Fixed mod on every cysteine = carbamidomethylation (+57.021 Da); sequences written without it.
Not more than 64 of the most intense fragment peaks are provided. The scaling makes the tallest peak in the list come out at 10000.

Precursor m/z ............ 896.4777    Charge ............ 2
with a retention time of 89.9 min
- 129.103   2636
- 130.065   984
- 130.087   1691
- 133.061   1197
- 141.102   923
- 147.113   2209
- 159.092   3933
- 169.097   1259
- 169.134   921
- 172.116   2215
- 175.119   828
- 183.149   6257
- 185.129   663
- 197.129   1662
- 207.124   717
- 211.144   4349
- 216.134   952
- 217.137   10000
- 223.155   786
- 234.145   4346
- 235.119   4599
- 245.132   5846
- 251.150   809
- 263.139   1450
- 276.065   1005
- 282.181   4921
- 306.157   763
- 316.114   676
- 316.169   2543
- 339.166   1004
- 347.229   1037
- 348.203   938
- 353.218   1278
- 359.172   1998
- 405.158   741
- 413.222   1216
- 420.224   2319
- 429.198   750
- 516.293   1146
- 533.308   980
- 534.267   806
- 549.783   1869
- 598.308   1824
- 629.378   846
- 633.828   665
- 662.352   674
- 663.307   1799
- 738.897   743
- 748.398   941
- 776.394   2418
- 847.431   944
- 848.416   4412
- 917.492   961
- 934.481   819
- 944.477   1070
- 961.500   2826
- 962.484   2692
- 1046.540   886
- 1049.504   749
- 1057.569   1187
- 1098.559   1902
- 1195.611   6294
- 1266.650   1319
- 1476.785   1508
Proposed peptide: MLAPIAPHIGEELWSK
Est. probability: 99%
Alternatives: none close
Molecular formula: C83H130N20O22S; Calculated mass: 1790.9389 Da; Error: +1.1 ppm; Cleavages seen: 13 of 15; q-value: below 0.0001; Protein's organism: Staphylococcus aureus; Residues the ladder does not order: M1-L2, G10-E11
Marked peaks: 129.103 y1-H2O+; 130.087 y1-NH3+; 141.102 int AP-CO; 147.113 y1+; 159.092 immonium W; 169.097 int AP; 183.149 int PI-CO; 185.129 int LA; 207.124 int PH-CO; 211.144 int PI; 216.134 y2-H2O+; 217.137 a2+; 223.155 int HI-CO; 234.145 y2+; 235.119 int PH; 245.132 b2+; 251.150 int HI; 282.181 int LAP; 306.157 int APH; 316.114 int GEE; 316.169 b3+; 348.203 int PHI; 353.218 int APIA; 413.222 b4+; 420.224 y3+; 429.198 int IGEE; 516.293 int PIAPH; 533.308 y4+; 534.267 int PHIGE; 549.783 y9++; 598.308 y10++; 629.378 int PIAPHI; 633.828 y11++; 662.352 y5+; 663.307 int PHIGEE; 738.897 y13++; 848.416 y7+; 944.477 y8-NH3+; 961.500 y8+; 1098.559 y9+; 1195.611 y10+; 1266.650 y11+; 1476.785 y13+

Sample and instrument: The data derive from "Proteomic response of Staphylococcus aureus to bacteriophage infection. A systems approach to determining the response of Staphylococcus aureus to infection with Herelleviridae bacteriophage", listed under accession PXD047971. organism=Staphylococcus aureus. Sample details: strain: SA191REV (sequence type 239); material: cells; medium: LB. Digestion of the proteins employed trypsin. Instrument used: Q Exactive HF.